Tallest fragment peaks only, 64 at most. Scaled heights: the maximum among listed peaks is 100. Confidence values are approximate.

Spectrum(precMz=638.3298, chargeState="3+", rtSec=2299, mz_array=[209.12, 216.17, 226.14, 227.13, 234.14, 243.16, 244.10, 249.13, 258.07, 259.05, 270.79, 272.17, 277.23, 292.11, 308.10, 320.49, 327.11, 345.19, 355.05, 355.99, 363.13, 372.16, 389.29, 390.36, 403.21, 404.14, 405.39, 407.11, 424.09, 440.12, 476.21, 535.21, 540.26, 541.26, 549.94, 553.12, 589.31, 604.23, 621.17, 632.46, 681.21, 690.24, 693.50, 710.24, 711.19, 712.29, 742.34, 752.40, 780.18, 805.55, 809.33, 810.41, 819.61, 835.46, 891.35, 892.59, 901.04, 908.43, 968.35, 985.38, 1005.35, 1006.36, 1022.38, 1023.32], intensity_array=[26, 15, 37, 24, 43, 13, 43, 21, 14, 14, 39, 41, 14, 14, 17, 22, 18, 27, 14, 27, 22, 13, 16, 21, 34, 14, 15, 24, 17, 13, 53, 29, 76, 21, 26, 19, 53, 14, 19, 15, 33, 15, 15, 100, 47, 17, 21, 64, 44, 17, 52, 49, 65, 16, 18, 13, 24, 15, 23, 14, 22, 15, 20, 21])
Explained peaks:
mz,ion
710.24,y6
540.26,y4
809.33,y7
711.19,y6 13C
244.10,b2
272.17,y2
270.79,y4²⁺
403.21,y3
535.21,b4
407.11,b3
1005.35,b8
541.26,y4 13C
891.35,b7
835.46,y14²⁺
908.43,y8
1006.36,b8 13C
405.39,y7²⁺
216.17,a2
Best candidate: DKYQDQLNVVAVHMPR (99%)
PTMs: none; Explained intensity: 36%; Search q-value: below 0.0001; Neutral mass: 1911.968 Da; Residues whose order the peaks leave open: D1-K2, D5-L7, A11-V12, P15-R16

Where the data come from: Origin (species): Bacillus subtilis subsp. subtilis NCIB 3610 = ATCC 6051 = DSM 10. Recorded for this sample: strain: NCIB 3610; material: pellicle biofilm cells; time: 32 h. Protease: trypsin. Method used for fragmentation: HCD. Expect fragment mass errors of up to 0.5 m/z.